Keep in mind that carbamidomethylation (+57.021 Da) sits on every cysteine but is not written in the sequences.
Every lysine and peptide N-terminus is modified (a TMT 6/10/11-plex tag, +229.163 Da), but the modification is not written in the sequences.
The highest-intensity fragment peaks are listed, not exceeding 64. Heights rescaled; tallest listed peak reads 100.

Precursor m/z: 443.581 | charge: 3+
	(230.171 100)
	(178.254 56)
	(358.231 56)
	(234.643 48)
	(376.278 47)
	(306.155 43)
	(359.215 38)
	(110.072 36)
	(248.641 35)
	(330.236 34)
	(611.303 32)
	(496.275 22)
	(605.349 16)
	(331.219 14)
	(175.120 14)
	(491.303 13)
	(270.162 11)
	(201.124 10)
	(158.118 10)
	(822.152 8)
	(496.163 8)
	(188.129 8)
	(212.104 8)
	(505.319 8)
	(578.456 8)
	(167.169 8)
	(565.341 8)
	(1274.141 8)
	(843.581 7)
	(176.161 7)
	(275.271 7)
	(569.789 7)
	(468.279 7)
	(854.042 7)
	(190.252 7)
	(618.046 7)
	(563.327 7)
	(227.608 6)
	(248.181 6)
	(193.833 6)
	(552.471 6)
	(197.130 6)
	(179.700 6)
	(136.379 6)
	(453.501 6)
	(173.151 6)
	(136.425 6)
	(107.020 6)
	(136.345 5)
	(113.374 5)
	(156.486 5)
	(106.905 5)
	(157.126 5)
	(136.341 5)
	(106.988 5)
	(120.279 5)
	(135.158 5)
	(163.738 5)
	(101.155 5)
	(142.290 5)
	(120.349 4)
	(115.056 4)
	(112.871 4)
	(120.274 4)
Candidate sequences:
#1 EHDLNDK (confident)
Mods: only the fixed ones
Formula: C51[13C]8H95N13[15N]2O19
Theoretical neutral mass: 1327.7138 Da
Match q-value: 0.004
Protein match: Peptidyl-prolyl cis-trans isomerase (Dhaf_2997, B8FYU7)
Residues whose order the peaks leave open: none
Ion assignments: [(110.072, "Imm-H"), (230.171, "cleaved tag"), (248.641, "b2++"), (306.155, "b3++"), (331.219, "a1+"), (359.215, "b1+"), (376.278, "y1+"), (468.279, "a2+"), (491.303, "y2+"), (496.275, "b2+"), (605.349, "y3+"), (611.303, "b3+")]

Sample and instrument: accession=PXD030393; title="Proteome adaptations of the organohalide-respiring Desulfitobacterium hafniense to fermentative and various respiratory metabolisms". The biological source of the sample is Desulfitobacterium hafniense DCB-2. Conditions of this sample: strain: DCB-2; material: cells; extract: OFF-Gel peptide fraction; fraction: 02. Proteolysis was carried out with trypsin. Data were collected with HCD fragmentation on Orbitrap Fusion Lumos.